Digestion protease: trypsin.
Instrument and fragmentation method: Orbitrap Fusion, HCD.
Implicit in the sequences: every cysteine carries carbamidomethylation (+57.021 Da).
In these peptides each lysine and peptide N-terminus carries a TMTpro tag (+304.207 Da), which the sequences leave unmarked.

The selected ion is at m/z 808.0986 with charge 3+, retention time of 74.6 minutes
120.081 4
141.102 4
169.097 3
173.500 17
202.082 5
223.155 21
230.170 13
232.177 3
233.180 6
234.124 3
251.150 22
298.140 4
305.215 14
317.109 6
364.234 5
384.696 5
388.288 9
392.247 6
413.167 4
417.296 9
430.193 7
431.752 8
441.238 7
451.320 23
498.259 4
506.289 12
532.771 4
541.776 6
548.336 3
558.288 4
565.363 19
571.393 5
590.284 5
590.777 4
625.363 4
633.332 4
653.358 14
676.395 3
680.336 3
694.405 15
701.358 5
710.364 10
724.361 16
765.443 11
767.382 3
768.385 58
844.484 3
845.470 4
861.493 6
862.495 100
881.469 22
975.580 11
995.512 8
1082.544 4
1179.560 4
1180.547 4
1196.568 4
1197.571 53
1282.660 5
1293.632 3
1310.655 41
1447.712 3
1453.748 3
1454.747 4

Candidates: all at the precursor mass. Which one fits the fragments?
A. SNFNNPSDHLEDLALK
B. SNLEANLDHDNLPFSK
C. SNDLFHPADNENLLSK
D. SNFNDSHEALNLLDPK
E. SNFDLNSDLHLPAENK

The answer is E.

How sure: secure, 99%
Peak annotations: imm(F) (120.081) | internal-PA-CO (141.102) | internal-PA (169.097) | internal-NS (202.082) | internal-LH-CO (223.155) | internal-LH (251.150) | internal-PAE (298.140) | cleaved tag (305.215) | internal-NSD (317.109) | internal-LHL (364.234) | b1 (392.247) | internal-DLNS (430.193) | y5++ (431.752) | y1 (451.320) | b2 (506.289) | y2-NH3 (548.336) | y2 (565.363) | a3 (625.363) | b3 (653.358) | y3-H2O (676.395) | y3 (694.405) | b10++ (724.361) | y4 (765.443) | b4 (768.385) | y5-H2O (844.484) | y5-NH3 (845.470) | y5 (862.495) | b5 (881.469) | y6 (975.580) | b6 (995.512) | b7 (1082.544) | b8-H2O (1179.560) | b8-NH3 (1180.547) | b8 (1197.571) | a9 (1282.660) | b9-NH3 (1293.632) | b9 (1310.655) | b10 (1447.712)